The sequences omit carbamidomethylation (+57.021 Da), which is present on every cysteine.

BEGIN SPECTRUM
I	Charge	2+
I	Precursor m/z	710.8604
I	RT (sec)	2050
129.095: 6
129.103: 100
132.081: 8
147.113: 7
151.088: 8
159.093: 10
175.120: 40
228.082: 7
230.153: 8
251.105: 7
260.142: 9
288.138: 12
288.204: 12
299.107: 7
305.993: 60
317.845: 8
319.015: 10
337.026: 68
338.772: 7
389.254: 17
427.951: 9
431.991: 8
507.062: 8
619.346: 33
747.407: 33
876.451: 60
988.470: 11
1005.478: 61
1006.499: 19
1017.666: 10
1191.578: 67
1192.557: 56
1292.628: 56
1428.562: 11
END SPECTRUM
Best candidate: KTWEEQTETLR
Certainty: confident, 99%
Mods: none
Explained intensity: 43%
From protein: UL16-binding protein 1 (ULBP1, Q9BZM6)
Taxon: Homo sapiens
Annotation: 1191.578 [y9+] | 876.451 [y7+] | 1292.628 [y10+] | 175.120 [y1+] | 619.346 [y5+] | 747.407 [y6+] | 389.254 [y3+] | 288.138 [internal TW] | 288.204 [y2+] | 988.470 [y8-NH3+] | 159.093 [imm. W] | 260.142 [internal TW-CO] | 230.153 [b2+]

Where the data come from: Sample species: Homo sapiens. Fragmented by HCD.